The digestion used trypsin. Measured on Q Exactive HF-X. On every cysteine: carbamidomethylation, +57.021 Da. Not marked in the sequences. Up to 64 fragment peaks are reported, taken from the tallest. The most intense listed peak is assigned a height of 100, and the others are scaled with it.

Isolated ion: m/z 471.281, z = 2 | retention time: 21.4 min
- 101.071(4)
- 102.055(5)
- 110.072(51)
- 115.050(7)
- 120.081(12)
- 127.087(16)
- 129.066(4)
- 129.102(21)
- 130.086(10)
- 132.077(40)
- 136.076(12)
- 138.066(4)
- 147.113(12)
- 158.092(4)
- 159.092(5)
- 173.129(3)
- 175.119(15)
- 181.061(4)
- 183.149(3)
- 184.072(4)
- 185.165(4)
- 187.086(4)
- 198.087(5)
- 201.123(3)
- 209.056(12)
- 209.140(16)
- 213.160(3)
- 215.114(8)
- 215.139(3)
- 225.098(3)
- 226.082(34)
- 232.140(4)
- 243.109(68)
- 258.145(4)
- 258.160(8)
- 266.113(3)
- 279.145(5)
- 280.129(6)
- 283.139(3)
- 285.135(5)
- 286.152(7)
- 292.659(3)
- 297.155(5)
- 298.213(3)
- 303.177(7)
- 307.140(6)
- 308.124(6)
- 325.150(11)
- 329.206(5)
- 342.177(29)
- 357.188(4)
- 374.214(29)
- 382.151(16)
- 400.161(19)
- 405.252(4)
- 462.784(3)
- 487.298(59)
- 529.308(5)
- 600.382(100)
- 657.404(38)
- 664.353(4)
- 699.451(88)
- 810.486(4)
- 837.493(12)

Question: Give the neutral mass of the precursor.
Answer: The neutral mass is 940.547 Da, from (m/z − 1.00728) × 2.

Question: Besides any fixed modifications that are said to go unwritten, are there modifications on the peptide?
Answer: No, none to report.

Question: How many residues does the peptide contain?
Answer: Its length is 9 residues.

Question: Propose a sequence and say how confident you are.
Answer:
1) NQVIIAAGR [99%]

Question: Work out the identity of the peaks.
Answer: 600.382 -> y6; 699.451 -> y7; 243.109 -> b2; 487.298 -> y5; 226.082 -> b2-NH3; 342.177 -> b3; 374.214 -> y4; 175.119 -> y1; 325.150 -> b3-NH3; 215.114 -> a2; 303.177 -> y3; 286.152 -> y3-NH3; 232.140 -> y2; 357.188 -> y4-NH3; 810.486 -> y8-NH3; 158.092 -> y1-NH3; 129.066 -> int AG; 101.071 -> Q immonium; 185.165 -> int VI-CO; 213.160 -> int VI; 225.098 -> b2-H2O; 298.213 -> int IIA